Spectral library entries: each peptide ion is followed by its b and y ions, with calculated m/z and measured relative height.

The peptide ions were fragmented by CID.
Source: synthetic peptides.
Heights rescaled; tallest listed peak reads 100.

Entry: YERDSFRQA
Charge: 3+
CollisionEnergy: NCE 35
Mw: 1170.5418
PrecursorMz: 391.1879
ions:
- [225.111, 2, "b3++"]
- [261.145, 8, "y4++"]
- [282.624, 32, "b4++"]
- [293.113, 15, "b2"]
- [304.661, 10, "y5++"]
- [326.140, 14, "b5++"]
- [362.175, 42, "y6++"]
- [374.215, 70, "y3"]
- [440.225, 100, "y7++"]
- [449.214, 3, "b3"]
- [477.725, 14, "b7++"]
- [504.746, 94, "y8++"]
- [521.283, 27, "y4"]
- [541.754, 68, "b8++"]
- [564.241, 5, "b4"]
- [608.315, 13, "y5"]
- [651.273, 6, "b5"]

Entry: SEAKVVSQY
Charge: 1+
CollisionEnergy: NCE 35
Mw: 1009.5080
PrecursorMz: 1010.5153
ions:
- [288.119, 1, "b3"]
- [397.172, 3, "y3"]
- [416.214, 15, "b4"]
- [496.240, 2, "y4"]
- [515.282, 57, "b5"]
- [595.309, 7, "y5"]
- [614.351, 100, "b6"]
- [701.383, 32, "b7"]
- [723.404, 14, "y6"]
- [794.441, 57, "y7"]
- [829.441, 74, "b8"]

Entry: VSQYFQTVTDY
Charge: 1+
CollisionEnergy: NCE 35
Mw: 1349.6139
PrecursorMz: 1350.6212
ions:
- [497.224, 3, "y4"]
- [625.298, 13, "b5"]
- [726.330, 13, "y6"]
- [753.357, 25, "b6"]
- [854.404, 30, "b7"]
- [873.399, 10, "y7"]
- [953.473, 100, "b8"]
- [1036.462, 37, "y8"]
- [1054.520, 14, "b9"]
- [1164.521, 6, "y9"]
- [1169.547, 69, "b10"]

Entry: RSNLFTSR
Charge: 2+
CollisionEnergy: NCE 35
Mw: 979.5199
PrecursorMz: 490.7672
ions:
- [175.119, 55, "y1"]
- [244.140, 8, "b2"]
- [262.151, 13, "y2"]
- [309.672, 1, "b5++"]
- [312.179, 2, "y5++"]
- [358.183, 16, "b3"]
- [360.195, 6, "b6++"]
- [363.199, 15, "y3"]
- [403.711, 2, "b7++"]
- [412.717, 3, "y7++"]
- [471.267, 52, "b4"]
- [510.267, 29, "y4"]
- [618.336, 87, "b5"]
- [623.351, 26, "y5"]
- [719.383, 53, "b6"]
- [737.394, 45, "y6"]
- [806.416, 66, "b7"]
- [824.426, 100, "y7"]

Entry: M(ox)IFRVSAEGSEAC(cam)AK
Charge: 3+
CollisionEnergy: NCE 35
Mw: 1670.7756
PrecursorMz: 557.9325
ions:
- [218.150, 3, "y2"]
- [261.127, 8, "b2"]
- [282.652, 5, "b4++"]
- [289.634, 3, "y5++"]
- [332.186, 9, "b5++"]
- [333.150, 4, "y6++"]
- [361.661, 8, "y7++"]
- [375.702, 14, "b6++"]
- [378.181, 14, "y3"]
- [408.195, 8, "b3"]
- [411.221, 12, "b7++"]
- [426.182, 11, "y8++"]
- [449.218, 33, "y4"]
- [461.700, 25, "y9++"]
- [475.742, 78, "b8++"]
- [504.253, 39, "b9++"]
- [505.216, 21, "y10++"]
- [547.769, 16, "b10++"]
- [564.296, 2, "b4"]
- [578.260, 25, "y5"]
- [612.290, 15, "b11++"]
- [632.801, 9, "y12++"]
- [647.808, 19, "b12++"]
- [663.365, 12, "b5"]
- [665.292, 27, "y6"]
- [706.335, 62, "y13++"]
- [722.314, 100, "y7"]
- [727.824, 5, "b13++"]
- [750.397, 15, "b6"]
- [763.342, 23, "b14++"]
- [821.434, 25, "b7"]
- [851.356, 20, "y8"]
- [922.393, 9, "y9"]
- [950.476, 17, "b8"]
- [1007.498, 5, "b9"]
- [1094.530, 2, "b10"]